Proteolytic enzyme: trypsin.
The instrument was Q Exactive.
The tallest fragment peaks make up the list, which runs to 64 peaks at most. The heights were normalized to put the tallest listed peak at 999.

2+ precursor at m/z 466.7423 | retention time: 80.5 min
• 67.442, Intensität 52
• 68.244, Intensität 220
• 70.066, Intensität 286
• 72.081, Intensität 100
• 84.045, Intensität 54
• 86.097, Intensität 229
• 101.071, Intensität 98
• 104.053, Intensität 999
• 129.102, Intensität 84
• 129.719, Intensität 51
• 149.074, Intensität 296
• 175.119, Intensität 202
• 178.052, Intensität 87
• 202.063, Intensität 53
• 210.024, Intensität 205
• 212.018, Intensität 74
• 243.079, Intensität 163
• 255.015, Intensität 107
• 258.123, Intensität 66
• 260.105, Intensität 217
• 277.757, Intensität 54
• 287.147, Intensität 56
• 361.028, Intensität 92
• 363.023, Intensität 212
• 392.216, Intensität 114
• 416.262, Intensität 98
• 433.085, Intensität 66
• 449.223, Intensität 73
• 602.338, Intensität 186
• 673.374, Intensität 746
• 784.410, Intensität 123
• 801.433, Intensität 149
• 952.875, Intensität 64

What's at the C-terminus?
Arginine, written R.

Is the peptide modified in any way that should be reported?
The answer is no.

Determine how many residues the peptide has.
It has 7 residues.

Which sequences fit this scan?
- MQAWQLR [99%]

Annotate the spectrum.
84.045 imm Q-NH3 | 86.097 imm L/I | 101.071 imm Q | 104.053 imm M | 175.119 y1 | 243.079 b2-NH3 | 258.123 int(AW) | 260.105 b2 | 416.262 y3 | 602.338 y4 | 673.374 y5 | 784.410 y6-NH3 | 801.433 y6

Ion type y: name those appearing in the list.
y1, y3, y4, y5 and y6.

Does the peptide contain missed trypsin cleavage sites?
Zero.

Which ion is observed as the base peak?
The identity of the m/z 104.053 peak is imm M: the immonium ion of methionine.

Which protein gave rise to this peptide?
Uncharacterized protein (C4B63_58g46, A0A2V2V5G4, Trypanosoma cruzi), residues 37 to 43 (other genes whose proteins hold it: 2).